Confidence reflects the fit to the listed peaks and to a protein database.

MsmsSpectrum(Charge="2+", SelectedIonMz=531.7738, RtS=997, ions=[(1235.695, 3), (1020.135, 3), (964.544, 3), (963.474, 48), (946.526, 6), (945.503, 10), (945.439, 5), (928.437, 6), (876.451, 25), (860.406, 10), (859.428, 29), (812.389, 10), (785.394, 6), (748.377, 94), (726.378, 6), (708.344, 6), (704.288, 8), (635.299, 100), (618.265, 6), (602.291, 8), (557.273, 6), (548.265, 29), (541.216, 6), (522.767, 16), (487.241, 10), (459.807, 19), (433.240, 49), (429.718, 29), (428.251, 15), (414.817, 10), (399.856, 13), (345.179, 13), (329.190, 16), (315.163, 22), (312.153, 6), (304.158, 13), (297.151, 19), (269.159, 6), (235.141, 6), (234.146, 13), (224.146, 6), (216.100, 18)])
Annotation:
- 234.146: y_2
- 433.240: y_4
- 548.265: y_5
- 635.299: y_6
- 748.377: y_7
- 876.451: y_8
- 963.474: y_9
- 315.163: b_3
- 428.251: b_4
- 345.179: y_3-NH3
- 618.265: y_6-NH3
- 859.428: y_8-NH3
- 429.718: y_8-H2O 2+
- 297.151: b_3-H2O
- 812.389: b_8-NH3
- 522.767: parent-H2O 2+
- 216.100: internal SQ
Potential peptides:
1. VSQLSDAQSK, 0.99
Formula: C43H75N13O18; Theoretical neutral mass: 1061.5353 Da; Explained intensity: 73%; Bonds covered: 7 of 9; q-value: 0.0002; Measured neutral mass: 1061.533 Da

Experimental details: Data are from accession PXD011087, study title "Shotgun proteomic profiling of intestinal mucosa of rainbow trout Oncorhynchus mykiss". The specimen is from Oncorhynchus mykiss. Enzyme used for proteolysis: trypsin. The instrument was TripleTOF 5600.